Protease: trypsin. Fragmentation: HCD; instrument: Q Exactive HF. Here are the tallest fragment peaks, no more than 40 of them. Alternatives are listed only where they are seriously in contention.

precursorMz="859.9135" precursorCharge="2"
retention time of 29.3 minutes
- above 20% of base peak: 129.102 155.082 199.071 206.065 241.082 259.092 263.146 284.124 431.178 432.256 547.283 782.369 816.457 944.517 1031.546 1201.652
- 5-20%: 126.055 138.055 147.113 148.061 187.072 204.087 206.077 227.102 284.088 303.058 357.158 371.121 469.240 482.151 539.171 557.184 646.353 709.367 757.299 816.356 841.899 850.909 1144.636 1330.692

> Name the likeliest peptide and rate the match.
EGDSEGLSQGLVDREK [very strong]

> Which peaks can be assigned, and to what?
ion	m/z
y1	147.113
y3	432.256
y4	547.283
y5	646.353
y7	816.457
y8	944.517
y9	1031.546
y10	1144.636
y11	1201.652
y12	1330.692
y13²⁺	709.367
b2	187.072
y1-H2O	129.102
b3-H2O	284.088
b4-H2O	371.121
b6-H2O	557.184
b8-H2O	757.299
prec-H2O²⁺	850.909

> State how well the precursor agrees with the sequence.
m/z (calc) = 859.9132; error = +0.3 ppm.

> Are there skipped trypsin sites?
Yes, 1: after R14.

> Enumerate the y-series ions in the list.
y1, y3, y4, y5, y7, y8, y9, y10, y11, y12 and y13.

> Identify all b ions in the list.
b2.